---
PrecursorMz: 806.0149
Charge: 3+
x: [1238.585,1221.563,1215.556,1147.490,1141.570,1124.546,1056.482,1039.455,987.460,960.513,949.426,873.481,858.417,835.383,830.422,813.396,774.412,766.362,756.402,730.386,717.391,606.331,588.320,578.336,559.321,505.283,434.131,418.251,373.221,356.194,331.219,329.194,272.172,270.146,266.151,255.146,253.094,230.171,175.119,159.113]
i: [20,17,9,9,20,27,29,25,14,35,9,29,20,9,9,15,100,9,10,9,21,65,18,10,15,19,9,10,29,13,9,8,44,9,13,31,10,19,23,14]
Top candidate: (+229.16)-TSSTC(+57.02)S(+79.97)NES(+79.97)LSVGGTSVTPR
Posterior probability: 95%
Modifications: a TMT 6/10/11-plex tag on the N-terminus, carbamidomethylation on C5, phosphorylation on S6 and phosphorylation on S9 | Error: -0.0 ppm | Share of listed intensity explained: 65% | Source protein: TBC1 domain family member 4 (TBC1D4, O60343) | Protein positions: 749-768 | Species: Homo sapiens | Order not fixed by the main ion series: S6-L10, G14-T15, S16-V17
Labelled peaks:
m/z 175.119: y1
m/z 230.171: tag ion
m/z 255.146: y2-NH3
m/z 272.172: y2
m/z 331.219: b1
m/z 356.194: y3-NH3
m/z 373.221: y3
m/z 418.251: b2
m/z 505.283: b3
m/z 559.321: y5
m/z 578.336: a4
m/z 588.320: b4-H2O
m/z 606.331: b4
m/z 717.391: y7
m/z 756.402: y8-H2O
m/z 766.362: b5
m/z 774.412: y8
m/z 835.383: b6-H3PO4
m/z 873.481: y9
m/z 949.426: b7-H3PO4
m/z 960.513: y10

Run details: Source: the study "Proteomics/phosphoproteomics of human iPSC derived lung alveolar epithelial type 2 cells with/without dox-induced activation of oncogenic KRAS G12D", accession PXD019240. Origin (species): Homo sapiens. Sample details: strain: iPSC line with NKX2-1 GFP and SFTPC tdTomato reporters; material: iPSC-derived alveolar epithelial type 2 cells; genotype: doxycycline-inducible KRAS G12D in AAVS1; extract: phosphopeptide enrichment; tmt mix: doxycycline vs vehicle. The protease used was trypsin. Run on Q Exactive HF-X. Note that fragments of known charge are reported as if singly charged.